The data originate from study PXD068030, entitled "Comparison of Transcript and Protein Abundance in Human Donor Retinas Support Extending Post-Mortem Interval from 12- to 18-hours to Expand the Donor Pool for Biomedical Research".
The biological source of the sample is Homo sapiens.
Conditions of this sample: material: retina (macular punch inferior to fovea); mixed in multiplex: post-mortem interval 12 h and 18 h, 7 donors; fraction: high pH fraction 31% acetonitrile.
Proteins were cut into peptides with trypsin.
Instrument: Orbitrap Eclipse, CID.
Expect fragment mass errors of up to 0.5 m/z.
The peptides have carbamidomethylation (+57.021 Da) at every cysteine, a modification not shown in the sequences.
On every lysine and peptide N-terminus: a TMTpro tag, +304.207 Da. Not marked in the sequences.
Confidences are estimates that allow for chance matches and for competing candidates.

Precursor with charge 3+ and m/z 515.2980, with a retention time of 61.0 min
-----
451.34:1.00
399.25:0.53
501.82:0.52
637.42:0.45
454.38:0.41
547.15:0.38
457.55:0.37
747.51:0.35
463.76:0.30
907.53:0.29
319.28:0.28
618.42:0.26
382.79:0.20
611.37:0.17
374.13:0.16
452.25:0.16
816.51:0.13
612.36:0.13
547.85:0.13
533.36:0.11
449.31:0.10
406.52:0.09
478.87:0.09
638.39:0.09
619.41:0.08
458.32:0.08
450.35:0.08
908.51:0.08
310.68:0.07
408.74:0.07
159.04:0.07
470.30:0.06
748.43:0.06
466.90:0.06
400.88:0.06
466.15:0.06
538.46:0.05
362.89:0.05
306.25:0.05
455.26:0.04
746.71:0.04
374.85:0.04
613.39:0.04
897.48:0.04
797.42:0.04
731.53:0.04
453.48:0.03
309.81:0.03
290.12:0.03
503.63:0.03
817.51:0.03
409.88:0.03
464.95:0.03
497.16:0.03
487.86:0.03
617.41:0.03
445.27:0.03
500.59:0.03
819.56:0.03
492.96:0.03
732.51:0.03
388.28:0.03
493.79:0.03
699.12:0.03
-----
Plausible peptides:
#1 TLVECWK [99%]
Molecular formula: C58[13C]14H116N12[15N]4O18S; Calculated mass: 1542.8725 Da; Error: -0.2 ppm; Explained intensity: 57%; Backbone bonds with an ion: 4 of 6; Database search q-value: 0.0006; Protein match: DNA-dependent protein kinase catalytic subunit (PRKDC, P78527); Location: 2240-2246; Species: Homo sapiens; Order not shown by the fragments: T1-V3
Assigned peaks:
-----
451.34:1.00 [y1]
399.25:0.53 [y3++]
501.82:0.52 [?]
637.42:0.45 [y2]
454.38:0.41 [b5++]
547.15:0.38 [b6++]
457.55:0.37 [?]
747.51:0.35 [b4]
463.76:0.30 [y4++]
907.53:0.29 [b5]
319.28:0.28 [y2++]
618.42:0.26 [b3]
382.79:0.20 [?]
611.37:0.17 [?]
374.13:0.16 [b4++]
452.25:0.16 [y1 iso1]
816.51:0.13 [?]
612.36:0.13 [?]
547.85:0.13 [?]
533.36:0.11 [?]
449.31:0.10 [?]
406.52:0.09 [?]
478.87:0.09 [?]
638.39:0.09 [y2 iso1]
619.41:0.08 [?]
458.32:0.08 [?]
450.35:0.08 [?]
908.51:0.08 [?]
310.68:0.07 [?]
408.74:0.07 [?]
159.04:0.07 [W immonium]
470.30:0.06 [?]
748.43:0.06 [b4 iso1]
466.90:0.06 [?]
400.88:0.06 [?]
466.15:0.06 [?]
538.46:0.05 [?]
362.89:0.05 [?]
306.25:0.05 [?]
455.26:0.04 [?]
746.71:0.04 [?]
374.85:0.04 [?]
613.39:0.04 [?]
897.48:0.04 [?]
797.42:0.04 [y3]
731.53:0.04 [?]
453.48:0.03 [?]
309.81:0.03 [?]
290.12:0.03 [?]
503.63:0.03 [?]
817.51:0.03 [?]
409.88:0.03 [?]
464.95:0.03 [?]
497.16:0.03 [?]
487.86:0.03 [?]
617.41:0.03 [?]
445.27:0.03 [b5-H2O++]
500.59:0.03 [?]
819.56:0.03 [?]
492.96:0.03 [?]
732.51:0.03 [?]
388.28:0.03 [?]
493.79:0.03 [?]
699.12:0.03 [?]
-----